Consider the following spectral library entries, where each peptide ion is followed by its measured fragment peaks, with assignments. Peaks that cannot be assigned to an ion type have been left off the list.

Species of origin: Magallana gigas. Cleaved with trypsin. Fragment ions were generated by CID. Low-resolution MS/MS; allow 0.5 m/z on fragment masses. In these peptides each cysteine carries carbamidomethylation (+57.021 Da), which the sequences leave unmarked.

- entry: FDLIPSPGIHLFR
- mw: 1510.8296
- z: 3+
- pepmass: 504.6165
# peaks
235.15	27 a2
263.17	121 b2
322.30	36 y2
376.26	286 b3
377.25	59 b3 13C
420.47	1000 y7++
461.32	280 a4
489.25	821 b4
490.25	244 b4 13C
512.48	940 y9++
569.00	475 y10++
572.32	134 y4
625.58	646 y11++
742.47	28 y6
839.50	163 y7
840.47	68 y7 13C
//
Match confidence: 99%

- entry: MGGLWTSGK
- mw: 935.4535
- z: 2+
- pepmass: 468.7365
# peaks
189.09	99 b2
246.15	143 b3
291.26	65 y3
359.24	161 b4
392.30	263 y4
459.55	568 parent-H2O++
545.20	146 b5
578.26	850 y5
579.31	65 y5 13C
748.38	432 y7
805.37	1000 y8
806.36	69 y8 13C
//
Match confidence: 90%

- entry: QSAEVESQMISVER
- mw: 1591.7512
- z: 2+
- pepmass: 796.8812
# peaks
304.18	28 y2
399.22	37 b4-NH3
403.29	35 y3
490.25	307 y4
491.23	47 y4 13C
498.19	38 b5-NH3
515.24	23 b5
603.27	107 y5
604.29	31 y5 13C
627.20	37 b6-NH3
644.25	30 b6
734.41	107 y6
735.39	33 y6 13C
788.05	1000 parent-H2O++
842.25	34 b8-NH3
862.39	43 y7
863.46	31 y7 13C
931.41	22 y8-H2O
949.44	150 y8
950.42	73 y8 13C
973.23	112 b9-NH3
974.34	32 b9-NH3 13C
1078.43	190 y9
1079.41	88 y9 13C
1085.50	37 b10-H2O
1086.45	47 b10-NH3
1103.49	81 b10
1104.51	38 b10 13C
1177.51	92 y10
1178.49	42 y10 13C
1306.59	23 y11
//
Match confidence: 99%